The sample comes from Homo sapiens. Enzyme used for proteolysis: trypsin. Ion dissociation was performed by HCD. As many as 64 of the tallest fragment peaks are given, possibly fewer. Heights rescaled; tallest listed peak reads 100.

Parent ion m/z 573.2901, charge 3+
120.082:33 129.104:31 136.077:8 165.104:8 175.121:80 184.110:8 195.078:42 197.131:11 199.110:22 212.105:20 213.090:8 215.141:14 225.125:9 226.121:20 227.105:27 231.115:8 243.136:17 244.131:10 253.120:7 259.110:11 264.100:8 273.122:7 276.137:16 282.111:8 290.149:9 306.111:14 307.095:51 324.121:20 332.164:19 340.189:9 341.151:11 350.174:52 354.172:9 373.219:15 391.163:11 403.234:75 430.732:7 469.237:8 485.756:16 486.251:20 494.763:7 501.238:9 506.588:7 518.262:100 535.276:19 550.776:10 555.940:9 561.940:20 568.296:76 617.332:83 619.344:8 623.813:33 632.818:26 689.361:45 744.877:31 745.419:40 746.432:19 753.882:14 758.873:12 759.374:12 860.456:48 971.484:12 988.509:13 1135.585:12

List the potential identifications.
NPELEFQDKVDLDR
Confidence in the match: 99%

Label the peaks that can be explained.
imm(F) 120.082, y1 175.121, a2 184.110, b2-NH3 195.078, internal PE-CO 199.110, b2 212.105, internal EL-CO 215.141, internal EL-H2O 225.125, internal PE 227.105, internal EL 243.136, internal DK 244.131, y2-NH3 273.122, internal FQ 276.137, y2 290.149, b3-NH3 324.121, internal PEL 340.189, b3 341.151, y6(2+) 373.219, internal FQD 391.163, y3 403.234, y7(2+) 430.732, internal PELE 469.237, y8-H2O(2+) 485.756, y8-NH3(2+) 486.251, y8(2+) 494.763, y4-NH3 501.238, y4 518.262, y13(3+) 535.276, y9(2+) 568.296, y5 617.332, y10-H2O(2+) 623.813, y10(2+) 632.818, y11(2+) 689.361, y12-H2O(2+) 744.877, y12(2+) 753.882, y7 860.456, y8-NH3 971.484, y8 988.509, y9 1135.585